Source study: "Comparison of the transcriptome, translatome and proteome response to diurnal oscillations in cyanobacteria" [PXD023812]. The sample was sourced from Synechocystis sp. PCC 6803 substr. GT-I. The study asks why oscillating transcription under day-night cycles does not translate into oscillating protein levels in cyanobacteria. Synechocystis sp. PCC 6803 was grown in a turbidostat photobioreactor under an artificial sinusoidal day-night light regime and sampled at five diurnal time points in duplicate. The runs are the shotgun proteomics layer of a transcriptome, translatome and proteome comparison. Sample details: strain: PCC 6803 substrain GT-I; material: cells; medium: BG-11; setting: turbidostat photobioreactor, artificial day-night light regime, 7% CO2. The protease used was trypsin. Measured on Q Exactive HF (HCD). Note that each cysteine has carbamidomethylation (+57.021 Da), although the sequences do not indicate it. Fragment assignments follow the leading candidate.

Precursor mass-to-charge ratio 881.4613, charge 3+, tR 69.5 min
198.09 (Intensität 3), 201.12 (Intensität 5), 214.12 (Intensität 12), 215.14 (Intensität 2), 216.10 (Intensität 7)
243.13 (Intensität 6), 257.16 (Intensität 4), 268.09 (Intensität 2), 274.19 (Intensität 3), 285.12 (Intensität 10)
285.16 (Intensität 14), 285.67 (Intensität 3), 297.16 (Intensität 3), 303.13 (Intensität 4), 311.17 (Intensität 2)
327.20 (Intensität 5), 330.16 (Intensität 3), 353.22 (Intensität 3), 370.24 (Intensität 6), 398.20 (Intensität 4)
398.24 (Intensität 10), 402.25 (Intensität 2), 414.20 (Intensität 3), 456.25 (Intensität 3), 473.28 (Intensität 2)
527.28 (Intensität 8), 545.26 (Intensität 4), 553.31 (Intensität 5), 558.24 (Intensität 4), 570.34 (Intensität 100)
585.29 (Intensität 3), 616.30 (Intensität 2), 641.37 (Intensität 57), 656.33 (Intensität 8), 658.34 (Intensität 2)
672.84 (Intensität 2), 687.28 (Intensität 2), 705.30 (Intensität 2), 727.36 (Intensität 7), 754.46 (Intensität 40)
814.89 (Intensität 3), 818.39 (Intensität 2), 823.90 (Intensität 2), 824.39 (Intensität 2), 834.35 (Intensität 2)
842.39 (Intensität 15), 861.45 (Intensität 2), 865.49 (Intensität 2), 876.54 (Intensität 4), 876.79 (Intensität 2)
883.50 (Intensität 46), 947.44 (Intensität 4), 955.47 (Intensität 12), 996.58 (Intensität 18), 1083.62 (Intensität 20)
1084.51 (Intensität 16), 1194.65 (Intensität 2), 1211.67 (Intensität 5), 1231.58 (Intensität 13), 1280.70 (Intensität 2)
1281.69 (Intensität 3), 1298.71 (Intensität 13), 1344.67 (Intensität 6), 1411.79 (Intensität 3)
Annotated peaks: {"198.09": "internal SQ-18", "201.12": "internal IS", "214.12": "b3", "215.14": "internal LE-28", "216.10": "internal SQ", "243.13": "internal LE", "257.16": "y2-17", "274.19": "y2", "285.12": "internal SQS-18", "285.16": "b4", "285.67": "y5^2", "297.16": "internal PAQ", "303.13": "internal SQS", "327.20": "internal AAAL", "330.16": "internal SLE", "353.22": "internal LAPA", "370.24": "a5", "398.24": "b5", "402.25": "y3", "473.28": "y4", "527.28": "b6", "553.31": "y5-17", "570.34": "y5", "641.37": "y6", "656.33": "b7", "727.36": "b8", "754.46": "y7", "842.39": "b9", "865.49": "y8-18", "883.50": "y8", "955.47": "b10", "996.58": "y9", "1083.62": "y10", "1084.51": "b11", "1194.65": "y11-17", "1211.67": "y11", "1231.58": "b12", "1280.70": "y12-18", "1281.69": "y12-18+i", "1298.71": "y12", "1344.67": "b13", "1411.79": "y13"}
ID: AAAALEEADIEFISQSLELAPAQVR
Match confidence: high, 99%
Mods: none
Precursor mass error: +0.8 ppm
Explained intensity: 90%
Cleavages seen: 21 of 24
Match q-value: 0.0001
Source protein: Uncharacterized protein slr0039 (slr0039, Q55458)
Position in protein: 50-74